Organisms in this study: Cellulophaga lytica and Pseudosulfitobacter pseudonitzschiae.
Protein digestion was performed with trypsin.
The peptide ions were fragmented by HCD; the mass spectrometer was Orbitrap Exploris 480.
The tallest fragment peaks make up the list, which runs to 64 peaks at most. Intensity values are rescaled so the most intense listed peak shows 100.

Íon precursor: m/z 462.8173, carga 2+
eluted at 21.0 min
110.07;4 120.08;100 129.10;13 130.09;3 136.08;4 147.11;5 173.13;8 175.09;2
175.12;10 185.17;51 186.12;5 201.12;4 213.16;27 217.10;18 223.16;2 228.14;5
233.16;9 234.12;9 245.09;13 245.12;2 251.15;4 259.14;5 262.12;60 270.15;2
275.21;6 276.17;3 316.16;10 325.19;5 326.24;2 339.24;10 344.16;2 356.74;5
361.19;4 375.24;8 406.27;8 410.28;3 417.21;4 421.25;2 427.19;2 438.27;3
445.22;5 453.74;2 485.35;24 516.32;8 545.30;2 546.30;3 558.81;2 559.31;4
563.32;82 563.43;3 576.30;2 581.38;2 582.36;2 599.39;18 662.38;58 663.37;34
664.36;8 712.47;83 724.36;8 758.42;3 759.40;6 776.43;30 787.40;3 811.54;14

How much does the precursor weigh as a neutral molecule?
Using (m/z − 1.00728) × 2, the mass is 923.620 Da.

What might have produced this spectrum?
LVLNPLKK
ID confidence: secure
Other candidates: none

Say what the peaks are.
712.47 [y6+], 185.17 [a2+], 213.16 [b2+], 485.35 [y4+], 599.39 [y5+], 811.54 [y7+], 129.10 [y1-H2O+], 339.24 [int PLK], 406.27 [y7++], 275.21 [y2+], 356.74 [y6++], 325.19 [int LNP], 147.11 [y1+], 438.27 [int LNPL], 130.09 [y1-NH3+], 582.36 [y5-NH3+], 326.24 [b3+]
Probable second peptide in the scan: FNVTSVTR, charge 2, m/z 462.25; its peaks: 175.12 [y1+], 262.12 [b2+], 276.17 [y2+], 361.19 [b3+], 375.24 [y3+], 563.32 [y5+], 662.38 [y6+], 776.43 [y7+]